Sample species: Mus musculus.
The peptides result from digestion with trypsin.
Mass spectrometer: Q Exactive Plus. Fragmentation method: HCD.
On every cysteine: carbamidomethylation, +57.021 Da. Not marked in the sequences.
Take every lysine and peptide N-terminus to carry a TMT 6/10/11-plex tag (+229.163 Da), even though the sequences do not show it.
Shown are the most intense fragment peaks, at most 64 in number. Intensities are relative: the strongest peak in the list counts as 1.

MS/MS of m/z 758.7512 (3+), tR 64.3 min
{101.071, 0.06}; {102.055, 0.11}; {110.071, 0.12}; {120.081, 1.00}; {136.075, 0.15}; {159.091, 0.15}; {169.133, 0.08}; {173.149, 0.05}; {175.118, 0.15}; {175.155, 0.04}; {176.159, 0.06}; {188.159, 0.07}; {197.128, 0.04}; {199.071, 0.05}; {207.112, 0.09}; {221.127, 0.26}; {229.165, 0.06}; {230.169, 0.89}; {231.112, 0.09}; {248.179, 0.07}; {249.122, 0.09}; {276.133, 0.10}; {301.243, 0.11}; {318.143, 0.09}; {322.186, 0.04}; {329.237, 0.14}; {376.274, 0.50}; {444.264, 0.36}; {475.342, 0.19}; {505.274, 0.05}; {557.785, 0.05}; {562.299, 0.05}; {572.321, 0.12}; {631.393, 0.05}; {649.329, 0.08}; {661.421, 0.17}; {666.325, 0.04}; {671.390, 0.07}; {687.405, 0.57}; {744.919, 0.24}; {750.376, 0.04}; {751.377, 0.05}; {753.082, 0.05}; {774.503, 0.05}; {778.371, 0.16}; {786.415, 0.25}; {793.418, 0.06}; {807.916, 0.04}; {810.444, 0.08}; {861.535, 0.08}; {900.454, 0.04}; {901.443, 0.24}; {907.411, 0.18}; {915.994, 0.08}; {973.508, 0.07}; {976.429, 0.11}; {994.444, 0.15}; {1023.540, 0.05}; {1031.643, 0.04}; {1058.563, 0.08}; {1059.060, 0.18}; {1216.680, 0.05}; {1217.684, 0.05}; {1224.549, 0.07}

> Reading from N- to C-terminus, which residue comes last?
It is lysine (K).

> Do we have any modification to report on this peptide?
Nope.

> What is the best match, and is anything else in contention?
VDQVDDGREGLSLWVK
Assignment confidence: 99%

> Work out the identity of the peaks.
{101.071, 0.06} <Q immonium>; {102.055, 0.11} <E immonium>; {110.071, 0.12} <?>; {120.081, 1.00} <?>; {136.075, 0.15} <?>; {159.091, 0.15} <W immonium>; {169.133, 0.08} <?>; {173.149, 0.05} <?>; {175.118, 0.15} <?>; {175.155, 0.04} <?>; {176.159, 0.06} <?>; {188.159, 0.07} <?>; {197.128, 0.04} <?>; {199.071, 0.05} <?>; {207.112, 0.09} <?>; {221.127, 0.26} <?>; {229.165, 0.06} <?>; {230.169, 0.89} <tag ion>; {231.112, 0.09} <?>; {248.179, 0.07} <?>; {249.122, 0.09} <?>; {276.133, 0.10} <?>; {301.243, 0.11} <a1>; {318.143, 0.09} <?>; {322.186, 0.04} <?>; {329.237, 0.14} <b1>; {376.274, 0.50} <y1>; {444.264, 0.36} <b2>; {475.342, 0.19} <y2>; {505.274, 0.05} <?>; {557.785, 0.05} <b8 2+>; {562.299, 0.05} <?>; {572.321, 0.12} <b3>; {631.393, 0.05} <?>; {649.329, 0.08} <?>; {661.421, 0.17} <y3>; {666.325, 0.04} <?>; {671.390, 0.07} <b4>; {687.405, 0.57} <y10 2+>; {744.919, 0.24} <y11 2+>; {750.376, 0.04} <?>; {751.377, 0.05} <?>; {753.082, 0.05} <precursor-NH3 3+>; {774.503, 0.05} <y4>; {778.371, 0.16} <?>; {786.415, 0.25} <b5>; {793.418, 0.06} <?>; {807.916, 0.04} <?>; {810.444, 0.08} <?>; {861.535, 0.08} <y5>; {900.454, 0.04} <b14 2+>; {901.443, 0.24} <b6>; {907.411, 0.18} <?>; {915.994, 0.08} <y14 2+>; {973.508, 0.07} <y15 2+>; {976.429, 0.11} <?>; {994.444, 0.15} <?>; {1023.540, 0.05} <?>; {1031.643, 0.04} <y7>; {1058.563, 0.08} <?>; {1059.060, 0.18} <?>; {1216.680, 0.05} <?>; {1217.684, 0.05} <?>; {1224.549, 0.07} <?>